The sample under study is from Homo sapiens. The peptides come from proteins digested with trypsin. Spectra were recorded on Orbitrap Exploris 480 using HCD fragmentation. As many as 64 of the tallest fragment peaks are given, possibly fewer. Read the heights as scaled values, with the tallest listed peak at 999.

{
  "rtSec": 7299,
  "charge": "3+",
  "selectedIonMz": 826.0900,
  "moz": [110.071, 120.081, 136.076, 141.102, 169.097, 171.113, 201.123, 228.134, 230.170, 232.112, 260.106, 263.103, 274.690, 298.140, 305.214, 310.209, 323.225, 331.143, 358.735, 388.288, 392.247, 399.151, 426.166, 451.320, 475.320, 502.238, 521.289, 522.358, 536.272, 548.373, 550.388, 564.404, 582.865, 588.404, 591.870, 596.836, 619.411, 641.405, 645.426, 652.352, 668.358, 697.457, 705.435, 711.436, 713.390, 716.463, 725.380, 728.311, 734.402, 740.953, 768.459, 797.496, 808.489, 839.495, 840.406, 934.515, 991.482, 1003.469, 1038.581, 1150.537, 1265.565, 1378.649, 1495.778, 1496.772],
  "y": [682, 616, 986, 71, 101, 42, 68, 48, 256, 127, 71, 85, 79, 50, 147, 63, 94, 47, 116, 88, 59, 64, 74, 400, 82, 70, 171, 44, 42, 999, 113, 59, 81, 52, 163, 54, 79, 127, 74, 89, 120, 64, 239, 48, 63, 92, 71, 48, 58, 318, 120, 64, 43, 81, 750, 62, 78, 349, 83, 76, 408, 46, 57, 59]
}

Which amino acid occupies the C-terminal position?
K (lysine).

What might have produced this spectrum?
(tmtpro)-SEFGDYFDIC(cam)VAGYPK(tmtpro), probable

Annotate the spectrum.
F immonium 120.081, Y immonium 136.076, internal VA 171.113, internal VAG 228.134, internal C(cam)V-CO 232.112, internal C(cam)V 260.106, internal FD 263.103, y2 2+ 274.690, cleaved tag 305.214, internal C(cam)VA 331.143, b1 392.247, internal DYF 426.166, y1 451.320, b2 521.289, y2 548.373, b3 668.358, y3 711.436, b4 725.380, y4 768.459, y5 839.495, b5 840.406, b6 1003.469, b7 1150.537, b8 1265.565, b9 1378.649

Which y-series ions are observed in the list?
y1, y2, y3, y4 and y5.

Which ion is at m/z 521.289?
What appears at m/z 521.289 is b2, namely the first 2 residues (SE), charge 1+.

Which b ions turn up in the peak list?
b1, b2, b3, b4, b5, b6, b7, b8 and b9.

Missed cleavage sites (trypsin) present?
No.